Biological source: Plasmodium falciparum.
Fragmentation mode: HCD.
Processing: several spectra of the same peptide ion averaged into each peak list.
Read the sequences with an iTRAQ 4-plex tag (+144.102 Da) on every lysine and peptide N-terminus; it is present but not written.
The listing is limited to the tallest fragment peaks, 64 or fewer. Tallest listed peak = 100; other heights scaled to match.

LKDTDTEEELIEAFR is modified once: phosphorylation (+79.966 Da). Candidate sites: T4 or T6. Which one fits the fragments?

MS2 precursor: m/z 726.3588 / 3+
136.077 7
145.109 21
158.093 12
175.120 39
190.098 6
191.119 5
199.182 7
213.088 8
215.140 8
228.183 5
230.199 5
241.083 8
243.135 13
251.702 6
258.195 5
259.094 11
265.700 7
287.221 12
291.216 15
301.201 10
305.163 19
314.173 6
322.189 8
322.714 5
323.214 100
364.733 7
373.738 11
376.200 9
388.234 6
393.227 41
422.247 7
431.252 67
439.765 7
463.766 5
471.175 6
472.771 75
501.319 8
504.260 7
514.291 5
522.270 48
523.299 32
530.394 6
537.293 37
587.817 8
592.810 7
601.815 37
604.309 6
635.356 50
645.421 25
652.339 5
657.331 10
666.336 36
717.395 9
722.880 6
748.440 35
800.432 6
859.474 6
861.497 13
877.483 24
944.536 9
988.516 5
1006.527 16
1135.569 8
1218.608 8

The observation of b4^2 at 373.738, b5^2 at 431.252 and b5 at 861.497 is consistent with T6 and inconsistent with T4. It sits on T6: LKDTDT[+79.9663]EEELIEAFR.

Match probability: 99%
What each peak is:
* 145.11 = tag ion
* 158.09 = y1-NH3
* 175.12 = y1
* 215.14 = int(EL-CO)
* 230.20 = a1
* 241.08 = int(EE-H2O)
* 243.14 = int(EL)
* 258.20 = b1
* 259.09 = int(EE)
* 265.70 = b2^2
* 305.16 = y2-NH3
* 314.17 = int(IEA)
* 322.19 = y2
* 323.21 = b3^2
* 364.73 = b4-H2O^2
* 373.74 = b4^2
* 376.20 = y3-NH3
* 388.23 = int(KD)
* 393.23 = y3
* 422.25 = b5-H2O^2
* 431.25 = b5^2
* 472.77 = b6-H3PO4^2
* 504.26 = y4-H2O
* 522.27 = y4
* 530.39 = b2
* 537.29 = b7-H3PO4^2
* 601.82 = b8-H3PO4^2
* 604.31 = int(KDTD)
* 635.36 = y5
* 645.42 = b3
* 666.34 = b9-H3PO4^2
* 722.88 = b10-H3PO4^2
* 748.44 = y6
* 859.47 = y7-H2O
* 861.50 = b5
* 877.48 = y7
* 944.54 = b6-H3PO4
* 988.52 = y8-H2O
* 1006.53 = y8
* 1135.57 = y9
* 1218.61 = y10-H3PO4